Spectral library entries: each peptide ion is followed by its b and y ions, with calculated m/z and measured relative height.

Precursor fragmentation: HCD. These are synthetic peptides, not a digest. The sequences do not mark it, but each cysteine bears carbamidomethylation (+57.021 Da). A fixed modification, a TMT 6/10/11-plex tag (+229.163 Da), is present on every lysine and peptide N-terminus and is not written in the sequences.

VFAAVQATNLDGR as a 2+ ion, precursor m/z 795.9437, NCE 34
232.140 | 100 [y2]
329.239 | 54 [b1]
1262.649 | 50 [y12]
618.381 | 34 [b4]
476.307 | 29 [b2]
717.450 | 29 [b5]
1359.747 | 28 [b11]
175.119 | 26 [y1]
547.344 | 23 [b3]
845.508 | 22 [b6]
1044.543 | 22 [y10]
1115.580 | 21 [y11]
916.545 | 15 [b7]
973.506 | 15 [y9]
874.438 | 12 [y8]
1017.593 | 6 [b8]

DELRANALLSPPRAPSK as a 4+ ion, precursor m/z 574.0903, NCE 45
345.197 | 100 [b1]
474.240 | 89 [b2]
560.361 | 85 [y3]
376.276 | 84 [y1]
556.817 | 83 [b8(2+)]
500.275 | 63 [b7(2+)]
463.308 | 53 [y2]
631.398 | 48 [y4]
613.359 | 44 [b9(2+)]
656.875 | 44 [b10(2+)]
534.822 | 40 [y8(2+)]
491.306 | 38 [y7(2+)]
587.324 | 35 [b3]
591.364 | 32 [y9(2+)]
464.756 | 27 [b6(2+)]
372.216 | 25 [b4(2+)]
280.684 | 19 [y3(2+)]
683.424 | 16 [y11(2+)]
442.779 | 14 [y6(2+)]
554.988 | 12 [b13(3+)]
775.964 | 11 [y13(2+)]
607.374 | 9 [y15(3+)]
740.446 | 8 [y12(2+)]
1112.626 | 8 [b8]
650.388 | 7 [y16(3+)]
394.253 | 6 [y5(2+)]
569.679 | 5 [y14(3+)]
705.401 | 5 [b11(2+)]
928.505 | 5 [b6]
981.604 | 5 [y7]
999.542 | 5 [b7]
1068.636 | 4 [y8]
407.735 | 3 [b5(2+)]
743.425 | 3 [b4]
1312.742 | 3 [b10]
316.202 | 2 [y4(2+)]

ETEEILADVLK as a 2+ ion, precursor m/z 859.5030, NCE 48
718.346 | 100 [b4]
359.213 | 81 [b1]
376.276 | 58 [y1]
589.303 | 58 [b3]
460.260 | 32 [b2]
831.430 | 31 [b5]
489.360 | 21 [y2]
588.428 | 16 [y3]
944.514 | 10 [b6]
1130.578 | 7 [b8]
703.455 | 5 [y4]
774.492 | 4 [y5]
1015.551 | 4 [b7]
887.576 | 3 [y6]